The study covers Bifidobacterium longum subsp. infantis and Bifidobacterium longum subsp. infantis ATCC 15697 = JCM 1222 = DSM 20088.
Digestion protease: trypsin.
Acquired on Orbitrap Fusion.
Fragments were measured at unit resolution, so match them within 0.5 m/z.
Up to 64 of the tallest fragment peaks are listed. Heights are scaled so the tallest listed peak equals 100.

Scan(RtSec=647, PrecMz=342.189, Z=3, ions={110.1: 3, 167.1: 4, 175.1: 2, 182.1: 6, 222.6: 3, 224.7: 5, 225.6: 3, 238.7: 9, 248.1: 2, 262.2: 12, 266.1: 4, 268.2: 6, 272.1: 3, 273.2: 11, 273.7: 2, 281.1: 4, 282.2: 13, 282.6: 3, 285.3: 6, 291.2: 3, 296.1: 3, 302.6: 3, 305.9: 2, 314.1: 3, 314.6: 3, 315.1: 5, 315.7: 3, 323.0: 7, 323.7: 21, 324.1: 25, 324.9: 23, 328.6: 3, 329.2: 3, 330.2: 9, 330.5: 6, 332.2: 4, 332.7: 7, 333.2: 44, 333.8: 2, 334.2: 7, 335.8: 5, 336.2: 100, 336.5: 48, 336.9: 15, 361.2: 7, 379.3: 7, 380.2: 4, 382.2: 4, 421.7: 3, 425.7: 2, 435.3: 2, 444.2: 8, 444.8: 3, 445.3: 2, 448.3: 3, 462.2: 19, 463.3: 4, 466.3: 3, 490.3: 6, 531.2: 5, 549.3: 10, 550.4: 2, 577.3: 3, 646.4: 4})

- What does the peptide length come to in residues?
  A total of 9 residues.

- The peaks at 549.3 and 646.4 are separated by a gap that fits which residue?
  Difference 97.1, in line with proline (P) (residue mass 97.1).

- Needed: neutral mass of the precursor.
  1023.545 Da, where the mass equals 3 times (m/z − 1.00728).

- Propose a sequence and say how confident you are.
  HKIPSEASR
Chance of being right: 99%
Next best: nothing close

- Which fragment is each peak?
  175.1 = y1 | 262.2 = y2 | 333.2 = y3 | 462.2 = y4 | 549.3 = y5 | 646.4 = y6 | 324.1 = y6++ | 379.3 = b3 | 238.7 = b4++ | 282.2 = b5++ | 248.1 = b2-H2O | 273.2 = b5-H2O++ | 444.2 = y8++ or y4-H2O | 336.2 = precursor-H2O+++ | 463.3 = y4 iso1 | 550.4 = y5 iso1

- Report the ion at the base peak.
  The peak at m/z 336.2 is assigned to precursor-H2O+++, which represents the whole peptide after loss of water.

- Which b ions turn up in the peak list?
  b3, b4 and b5.